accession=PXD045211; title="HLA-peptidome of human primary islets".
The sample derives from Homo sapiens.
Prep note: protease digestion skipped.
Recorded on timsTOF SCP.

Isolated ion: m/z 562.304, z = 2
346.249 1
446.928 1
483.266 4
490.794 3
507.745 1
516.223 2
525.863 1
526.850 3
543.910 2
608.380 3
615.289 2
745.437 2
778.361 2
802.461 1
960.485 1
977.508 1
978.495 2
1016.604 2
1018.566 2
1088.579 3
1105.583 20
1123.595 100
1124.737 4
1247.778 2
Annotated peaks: y3 346.249; y5 608.380; y6 745.437; y7 802.461; y8²⁺ 483.266; b5 516.223; b6 615.289; b7 778.361; b9 977.508; precursor 1123.595
First choice: GTYGHVYKAK
Est. probability: 90%
Mods: none | Calculated monoisotopic mass: 1122.5822 Da | Bonds covered: 7 of 9 | Protein's organism: Homo sapiens | Order not fixed by the main ion series: G1-T2, K8-A9